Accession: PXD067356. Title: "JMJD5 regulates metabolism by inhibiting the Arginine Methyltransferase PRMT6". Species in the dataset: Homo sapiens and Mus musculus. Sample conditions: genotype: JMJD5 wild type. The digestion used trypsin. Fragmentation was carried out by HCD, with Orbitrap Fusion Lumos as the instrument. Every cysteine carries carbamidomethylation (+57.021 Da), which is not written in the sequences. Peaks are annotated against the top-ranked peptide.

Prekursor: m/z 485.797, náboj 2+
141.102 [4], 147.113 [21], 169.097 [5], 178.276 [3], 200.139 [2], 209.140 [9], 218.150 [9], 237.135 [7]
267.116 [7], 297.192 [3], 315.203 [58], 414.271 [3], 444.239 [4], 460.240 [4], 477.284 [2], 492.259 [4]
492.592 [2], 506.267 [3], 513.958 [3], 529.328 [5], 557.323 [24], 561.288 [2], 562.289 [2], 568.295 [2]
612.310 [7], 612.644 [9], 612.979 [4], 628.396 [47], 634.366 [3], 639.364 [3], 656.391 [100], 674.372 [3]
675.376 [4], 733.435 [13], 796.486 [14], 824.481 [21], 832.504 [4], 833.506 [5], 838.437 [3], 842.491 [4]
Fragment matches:
  141.102 int. PA-CO
  147.113 y1
  169.097 int. PA
  200.139 y2-H2O
  218.150 y2
  297.192 y3-H2O
  315.203 y3
  414.271 y4
  444.239 b4
  477.284 prec-NH3²⁺
  529.328 a5
  557.323 b5
  628.396 a6
  639.364 b6-NH3
  656.391 b6
  796.486 a8
  824.481 b8
Peptide candidates:
  RVMGLVPAK - 0.99
Modifications: none
Chemical formula: C43H79N13O10S
Share of listed intensity explained: 75%
Backbone bonds with an ion: 5 of 8
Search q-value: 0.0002
Protein: Fatty acid synthase (FASN, P49327)
Position in protein: 1612-1620
Neutral mass: 969.579 Da
Order not fixed by the main ion series: R1-G4